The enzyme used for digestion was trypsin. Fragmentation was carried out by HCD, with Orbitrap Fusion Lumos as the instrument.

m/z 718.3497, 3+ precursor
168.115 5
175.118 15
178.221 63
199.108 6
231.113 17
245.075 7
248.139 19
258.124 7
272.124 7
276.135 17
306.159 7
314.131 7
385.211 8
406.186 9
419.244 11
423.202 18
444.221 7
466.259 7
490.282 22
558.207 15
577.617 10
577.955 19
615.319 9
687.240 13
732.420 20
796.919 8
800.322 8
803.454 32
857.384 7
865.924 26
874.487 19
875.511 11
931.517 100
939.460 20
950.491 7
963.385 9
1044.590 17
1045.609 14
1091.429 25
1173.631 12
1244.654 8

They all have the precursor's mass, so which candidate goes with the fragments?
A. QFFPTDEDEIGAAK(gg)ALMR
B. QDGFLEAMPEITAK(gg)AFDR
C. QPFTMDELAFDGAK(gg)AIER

Pick A, QFFPTDEDEIGAAK(gg)ALMR. Matched b and y fragment ions: 15 for A, 1 for B and 1 for C.

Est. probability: 99%
Fragment matches:
175.118,y1
306.159,y2
419.244,y3
490.282,y4
732.420,y5
803.454,y6
874.487,y7
931.517,y8
466.259,y8²⁺
1044.590,y9
1173.631,y10
865.924,y15²⁺
577.617,y15³⁺
939.460,y16²⁺
276.135,b2
423.202,b3
258.124,b2-H2O
963.385,b8-NH3
1091.429,b9-H2O
248.139,a2
199.108,internal PT
245.075,internal DE
558.207,internal PTDED
577.955,y15³⁺ isotope